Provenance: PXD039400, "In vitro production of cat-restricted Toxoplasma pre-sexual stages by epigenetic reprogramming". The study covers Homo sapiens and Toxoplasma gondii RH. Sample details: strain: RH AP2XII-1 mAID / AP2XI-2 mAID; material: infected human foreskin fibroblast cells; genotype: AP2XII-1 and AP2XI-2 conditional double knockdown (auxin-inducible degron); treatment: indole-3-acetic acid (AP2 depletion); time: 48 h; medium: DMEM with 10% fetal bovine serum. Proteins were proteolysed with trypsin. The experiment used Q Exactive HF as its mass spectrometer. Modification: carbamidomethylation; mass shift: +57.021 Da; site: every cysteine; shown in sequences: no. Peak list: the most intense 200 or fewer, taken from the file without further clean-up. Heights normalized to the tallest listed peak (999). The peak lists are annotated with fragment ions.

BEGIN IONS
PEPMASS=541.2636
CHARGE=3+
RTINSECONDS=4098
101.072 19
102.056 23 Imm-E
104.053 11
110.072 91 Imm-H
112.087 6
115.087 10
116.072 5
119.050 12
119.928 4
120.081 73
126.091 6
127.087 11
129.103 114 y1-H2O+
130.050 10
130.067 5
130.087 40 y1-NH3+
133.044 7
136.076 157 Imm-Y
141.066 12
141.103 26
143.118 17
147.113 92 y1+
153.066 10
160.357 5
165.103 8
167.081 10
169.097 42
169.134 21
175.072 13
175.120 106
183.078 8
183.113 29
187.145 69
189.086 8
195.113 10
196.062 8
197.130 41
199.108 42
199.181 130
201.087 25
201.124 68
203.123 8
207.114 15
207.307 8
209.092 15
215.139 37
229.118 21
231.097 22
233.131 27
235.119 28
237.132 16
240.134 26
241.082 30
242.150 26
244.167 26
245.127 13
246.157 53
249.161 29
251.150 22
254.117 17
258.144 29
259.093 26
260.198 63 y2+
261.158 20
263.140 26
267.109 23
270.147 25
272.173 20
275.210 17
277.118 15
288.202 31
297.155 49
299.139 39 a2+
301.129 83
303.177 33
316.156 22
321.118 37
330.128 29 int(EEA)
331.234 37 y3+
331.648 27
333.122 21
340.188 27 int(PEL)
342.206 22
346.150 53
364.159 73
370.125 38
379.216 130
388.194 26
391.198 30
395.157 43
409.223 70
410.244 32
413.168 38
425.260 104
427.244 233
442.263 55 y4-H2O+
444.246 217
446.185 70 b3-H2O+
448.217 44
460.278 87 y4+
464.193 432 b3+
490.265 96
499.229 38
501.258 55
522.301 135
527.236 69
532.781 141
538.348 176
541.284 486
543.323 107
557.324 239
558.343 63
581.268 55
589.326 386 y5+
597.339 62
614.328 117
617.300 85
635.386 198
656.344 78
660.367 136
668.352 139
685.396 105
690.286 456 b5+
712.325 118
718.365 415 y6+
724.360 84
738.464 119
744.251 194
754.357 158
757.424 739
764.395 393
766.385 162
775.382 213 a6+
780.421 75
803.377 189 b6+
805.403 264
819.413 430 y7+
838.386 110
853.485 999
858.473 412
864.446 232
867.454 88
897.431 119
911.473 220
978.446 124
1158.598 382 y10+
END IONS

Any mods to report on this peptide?
No.

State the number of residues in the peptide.
13 residues long.

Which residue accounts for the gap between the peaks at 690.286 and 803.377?
Between the peaks lies a gap of 113.091, matching leucine or isoleucine (L/I), for which the residue mass is 113.084.

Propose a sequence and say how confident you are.
1. YYHPELTEEEALK - firm

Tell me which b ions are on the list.
b3, b5 and b6.